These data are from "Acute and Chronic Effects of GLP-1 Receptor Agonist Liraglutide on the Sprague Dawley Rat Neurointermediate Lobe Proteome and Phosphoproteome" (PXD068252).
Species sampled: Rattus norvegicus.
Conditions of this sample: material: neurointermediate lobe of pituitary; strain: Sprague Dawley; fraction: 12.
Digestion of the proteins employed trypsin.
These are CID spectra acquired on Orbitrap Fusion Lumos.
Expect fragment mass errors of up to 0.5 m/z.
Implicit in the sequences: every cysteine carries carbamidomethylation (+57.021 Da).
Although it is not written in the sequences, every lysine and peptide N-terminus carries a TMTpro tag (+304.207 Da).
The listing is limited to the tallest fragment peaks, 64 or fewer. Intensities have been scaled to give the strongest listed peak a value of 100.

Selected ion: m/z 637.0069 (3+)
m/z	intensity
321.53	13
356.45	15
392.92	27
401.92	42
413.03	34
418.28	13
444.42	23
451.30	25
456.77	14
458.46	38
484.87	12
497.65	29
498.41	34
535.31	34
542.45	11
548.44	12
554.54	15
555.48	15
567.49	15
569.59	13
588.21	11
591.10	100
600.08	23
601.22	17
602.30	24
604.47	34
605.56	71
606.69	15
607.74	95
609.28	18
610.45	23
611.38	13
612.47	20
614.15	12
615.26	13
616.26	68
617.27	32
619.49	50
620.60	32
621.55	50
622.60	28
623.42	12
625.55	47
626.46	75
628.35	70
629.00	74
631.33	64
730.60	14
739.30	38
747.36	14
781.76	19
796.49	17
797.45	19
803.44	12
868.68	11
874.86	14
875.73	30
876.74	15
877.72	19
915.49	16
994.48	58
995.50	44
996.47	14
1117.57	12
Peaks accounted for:
356.45 y6++
401.92 b4++
418.28 b1
458.46 b5++
542.45 b7++
554.54 y10++
600.08 b8++
610.45 y5
631.33 precursor-H2O+++
915.49 b5
994.48 y9
995.50 y9 isotope
Peptide call: LHSCLPADTLQGHR - very strong
Modifications: only the fixed ones | Elemental formula: C75[13C]7H134N24[15N]2O24S | Calculated mass: 1907.9961 Da | Error: +1.5 ppm | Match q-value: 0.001 | Measured neutral mass: 1907.999 Da